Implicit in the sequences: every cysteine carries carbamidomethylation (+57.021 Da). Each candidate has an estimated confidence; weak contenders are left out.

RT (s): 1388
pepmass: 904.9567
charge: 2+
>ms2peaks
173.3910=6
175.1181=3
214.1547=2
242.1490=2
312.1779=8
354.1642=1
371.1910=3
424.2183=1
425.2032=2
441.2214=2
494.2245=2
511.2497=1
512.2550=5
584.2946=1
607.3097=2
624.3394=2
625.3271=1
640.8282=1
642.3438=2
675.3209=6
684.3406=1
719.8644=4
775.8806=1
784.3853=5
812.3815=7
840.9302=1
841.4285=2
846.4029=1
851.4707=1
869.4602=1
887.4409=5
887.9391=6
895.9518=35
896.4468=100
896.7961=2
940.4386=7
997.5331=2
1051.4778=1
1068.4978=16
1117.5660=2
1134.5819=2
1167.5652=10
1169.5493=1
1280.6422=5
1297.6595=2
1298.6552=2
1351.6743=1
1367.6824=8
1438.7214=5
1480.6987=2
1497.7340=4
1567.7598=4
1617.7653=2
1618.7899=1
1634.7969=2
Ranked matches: {"QLEASLVQQHYAEHR": "very strong, 99%"}
Chemical formula: C78H121N25O25; Calculated monoisotopic mass: 1807.8965 Da; Cleavages seen: 14 of 14; Protein: Nucleoside diphosphate kinase (ndk, A0A0D8FYY3); Organism: Ferrimicrobium acidiphilum; Measured neutral mass: 1807.899 Da
Interpreted peaks:
m/z 175.1181: y_1
m/z 214.1547: a_2
m/z 242.1490: b_2
m/z 312.1779: y_2
m/z 354.1642: b_3-NH3
m/z 371.1910: b_3
m/z 424.2183: b_4-H2O
m/z 425.2032: b_4-NH3
m/z 441.2214: y_3
m/z 511.2497: b_5-H2O
m/z 512.2550: y_4
m/z 584.2946: y_9++
m/z 624.3394: b_6-H2O
m/z 625.3271: b_6-NH3
m/z 640.8282: y_10++
m/z 642.3438: b_6
m/z 675.3209: y_5
m/z 684.3406: y_11++
m/z 719.8644: y_12++
m/z 775.8806: y_13-NH3++
m/z 784.3853: y_13++
m/z 812.3815: y_6
m/z 840.9302: y_14++
m/z 841.4285: y_14++ isotope
m/z 851.4707: b_8-H2O
m/z 895.9518: precursor-H2O++
m/z 896.4468: precursor-NH3++
m/z 940.4386: y_7
m/z 997.5331: b_9
m/z 1051.4778: y_8-NH3
m/z 1068.4978: y_8
m/z 1117.5660: b_10-NH3
m/z 1134.5819: b_10
m/z 1167.5652: y_9
m/z 1280.6422: y_10
m/z 1297.6595: b_11
m/z 1298.6552: b_11 isotope
m/z 1351.6743: b_12-NH3
m/z 1367.6824: y_11
m/z 1438.7214: y_12
m/z 1480.6987: b_13-NH3
m/z 1497.7340: b_13
m/z 1567.7598: y_13
m/z 1617.7653: b_14-NH3
m/z 1634.7969: b_14

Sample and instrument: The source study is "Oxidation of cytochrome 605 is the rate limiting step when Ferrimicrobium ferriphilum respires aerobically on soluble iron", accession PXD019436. organism=Ferrimicrobium acidiphilum DSM 19497. Sample details: run type: fraction series; strain: DSM 19497; material: cells; fraction: basic reverse phase fraction 07. Protease: trypsin. The fragmentation method was HCD, and the measurements were made on Orbitrap Fusion.